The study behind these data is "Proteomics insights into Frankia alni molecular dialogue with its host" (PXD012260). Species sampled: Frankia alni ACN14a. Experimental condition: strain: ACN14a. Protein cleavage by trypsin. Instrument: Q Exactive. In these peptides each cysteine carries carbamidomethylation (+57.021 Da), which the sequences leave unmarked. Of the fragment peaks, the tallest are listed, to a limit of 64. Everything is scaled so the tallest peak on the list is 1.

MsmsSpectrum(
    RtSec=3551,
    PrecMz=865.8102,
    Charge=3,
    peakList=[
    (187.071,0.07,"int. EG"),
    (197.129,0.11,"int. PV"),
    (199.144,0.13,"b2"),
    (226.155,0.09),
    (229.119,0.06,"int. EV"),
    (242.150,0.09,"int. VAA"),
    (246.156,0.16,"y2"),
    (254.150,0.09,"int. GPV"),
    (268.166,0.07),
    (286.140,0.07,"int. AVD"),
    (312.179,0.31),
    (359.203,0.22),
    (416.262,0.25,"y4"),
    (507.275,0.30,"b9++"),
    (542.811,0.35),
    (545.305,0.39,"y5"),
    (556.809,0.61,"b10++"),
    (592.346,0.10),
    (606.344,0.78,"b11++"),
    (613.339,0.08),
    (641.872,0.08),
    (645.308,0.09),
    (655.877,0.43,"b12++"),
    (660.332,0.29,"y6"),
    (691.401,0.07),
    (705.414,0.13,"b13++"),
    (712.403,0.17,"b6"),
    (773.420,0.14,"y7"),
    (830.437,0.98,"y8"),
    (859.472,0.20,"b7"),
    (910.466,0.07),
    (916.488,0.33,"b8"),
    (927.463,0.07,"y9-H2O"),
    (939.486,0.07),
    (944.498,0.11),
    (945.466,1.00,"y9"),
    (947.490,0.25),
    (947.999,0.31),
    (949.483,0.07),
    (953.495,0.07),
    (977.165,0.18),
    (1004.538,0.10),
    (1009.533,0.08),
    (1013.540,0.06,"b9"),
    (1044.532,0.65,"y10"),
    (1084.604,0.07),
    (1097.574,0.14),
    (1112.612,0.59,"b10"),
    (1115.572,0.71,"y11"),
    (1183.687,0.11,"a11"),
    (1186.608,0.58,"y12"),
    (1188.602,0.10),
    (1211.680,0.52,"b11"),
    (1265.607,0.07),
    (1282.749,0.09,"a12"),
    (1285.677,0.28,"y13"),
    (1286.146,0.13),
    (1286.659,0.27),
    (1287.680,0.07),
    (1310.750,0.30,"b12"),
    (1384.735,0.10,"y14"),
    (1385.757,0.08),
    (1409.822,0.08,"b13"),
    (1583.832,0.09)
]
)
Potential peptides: {"VVREEVFGPVVVVAAVDGLDEGLAR": "high"}
PTMs: none
Chemical formula: C116H191N31O36
Precursor error: +0.8 ppm
Share of listed intensity explained: 74%
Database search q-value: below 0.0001
Protein match: Succinate-semialdehyde dehydrogenase I, NADP-dependent (FRAAL6082, Q0RCW8)
Location: 376-400
Organism: Frankia alni